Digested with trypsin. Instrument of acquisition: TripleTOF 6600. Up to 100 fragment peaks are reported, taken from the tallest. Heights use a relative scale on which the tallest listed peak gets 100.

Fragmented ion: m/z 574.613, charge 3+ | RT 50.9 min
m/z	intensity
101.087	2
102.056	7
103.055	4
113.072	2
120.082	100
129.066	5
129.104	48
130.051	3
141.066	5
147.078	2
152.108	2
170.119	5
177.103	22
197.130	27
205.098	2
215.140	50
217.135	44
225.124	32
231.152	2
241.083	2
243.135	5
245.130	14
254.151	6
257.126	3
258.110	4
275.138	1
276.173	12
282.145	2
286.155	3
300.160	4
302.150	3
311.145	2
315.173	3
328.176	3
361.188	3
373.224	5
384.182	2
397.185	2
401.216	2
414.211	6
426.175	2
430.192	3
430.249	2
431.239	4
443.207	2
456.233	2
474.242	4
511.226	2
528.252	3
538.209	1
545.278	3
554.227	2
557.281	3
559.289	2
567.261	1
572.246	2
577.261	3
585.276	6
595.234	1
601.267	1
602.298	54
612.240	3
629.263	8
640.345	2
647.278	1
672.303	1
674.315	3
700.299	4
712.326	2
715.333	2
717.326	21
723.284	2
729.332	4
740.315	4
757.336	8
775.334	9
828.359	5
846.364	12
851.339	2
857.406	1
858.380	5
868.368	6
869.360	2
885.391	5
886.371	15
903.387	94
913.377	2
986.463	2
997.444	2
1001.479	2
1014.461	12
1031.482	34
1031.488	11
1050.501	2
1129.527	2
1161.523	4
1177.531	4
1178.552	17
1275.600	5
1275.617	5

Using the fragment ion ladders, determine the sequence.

A neutral mass of 1720.817 Da follows from the precursor at m/z 574.613 with charge 3+.

Starting from water plus a proton (19.018), the y series reads from the C-terminus:
y1 147.078: +128.060 = Q
y2 275.138: +128.060 = Q
y3 431.239: +156.101 = R
y4 545.278: +114.039 = N
y5 602.298: +57.020 = G
y6 717.326: +115.028 = D
y7 846.364: +129.038 = E
y8 903.387: +57.023 = G
y9 1031.488: +128.101 = K
y10 1178.552: +147.064 = F
y11 1275.600: +97.048 = P
What is left from the last y ion to MH+: 446.22 = an unread stretch

We read the b series from the N-terminus, starting from a proton (1.007):
b2 243.135: +242.128 = tentatively E + L/I, or K + N, order unknown
b3 300.160: +57.025 = G

From b 300.160, y 1275.600 and the neutral mass: 147.07 = F

So far the sequence reads [gap 242.128]GFPFKGEDGNRQQ, with masses in place of the unread parts.

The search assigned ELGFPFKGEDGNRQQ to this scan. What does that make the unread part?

242.128 = EL (calculated 242.127)
Whole peptide: calculated 1720.817 Da, measured 1720.817.

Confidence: confident, 99%
Labelled peaks: a1 at 102.056, immonium F at 120.082, y1-H2O at 129.066, y1-NH3 at 130.051, y1 at 147.078, internal GF-CO at 177.103, internal GF at 205.098, a2 at 215.140, internal FP-CO at 217.135, b2-H2O at 225.124, b2 at 243.135, internal FP at 245.130, y2-H2O at 257.126, y2-NH3 at 258.110, y2 at 275.138, b3-H2O at 282.145, b3 at 300.160, internal GFP at 302.150, internal PFK at 373.224, b7-H2O++ at 401.216, y3-NH3 at 414.211, internal KGED at 430.192, y3 at 431.239, internal GNRQ at 456.233, y4-NH3 at 528.252, y4 at 545.278, internal PFKGE at 559.289, y5-NH3 at 585.276, y5 at 602.298, internal PFKGED at 674.315, y6-NH3 at 700.299, b13-H2O++ at 715.333, y6 at 717.326, y7-H2O at 828.359, y7 at 846.364, y8-H2O at 885.391, y8-NH3 at 886.371, y8 at 903.387, y9-NH3 at 1014.461, y9 at 1031.488, y10-NH3 at 1161.523, b11 at 1177.531, y10 at 1178.552, y11 at 1275.600